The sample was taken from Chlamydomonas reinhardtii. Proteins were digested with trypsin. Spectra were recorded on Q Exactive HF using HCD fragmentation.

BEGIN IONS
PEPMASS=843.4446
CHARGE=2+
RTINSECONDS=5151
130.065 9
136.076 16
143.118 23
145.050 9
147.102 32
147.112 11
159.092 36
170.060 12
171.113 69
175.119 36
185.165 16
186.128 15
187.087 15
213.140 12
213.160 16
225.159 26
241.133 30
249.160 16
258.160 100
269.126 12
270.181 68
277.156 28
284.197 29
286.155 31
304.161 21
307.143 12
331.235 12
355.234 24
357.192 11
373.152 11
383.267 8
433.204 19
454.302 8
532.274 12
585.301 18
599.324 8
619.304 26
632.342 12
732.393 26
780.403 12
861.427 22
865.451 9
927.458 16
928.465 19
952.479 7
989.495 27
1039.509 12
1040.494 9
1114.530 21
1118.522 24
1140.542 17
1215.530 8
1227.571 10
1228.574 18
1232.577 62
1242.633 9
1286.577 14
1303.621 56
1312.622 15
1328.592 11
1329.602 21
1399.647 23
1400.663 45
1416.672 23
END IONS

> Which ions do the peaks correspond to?
175.119 → y1
304.161 → y2
433.204 → y3
532.274 → y4
619.304 → y5
732.393 → y6
861.427 → y7
989.495 → y8
1118.522 → y9
1232.577 → y10
1303.621 → y11
171.113 → b2
270.181 → b3
383.267 → b4
454.302 → b5
286.155 → y2-H2O
1286.577 → y11-NH3
143.118 → a2
185.165 → internal VL-CO
213.160 → internal VL
284.197 → internal AVL
355.234 → internal AVLA

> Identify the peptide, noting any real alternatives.
VAVLANEQELSVEER
How sure: 0.99
Alternatives: -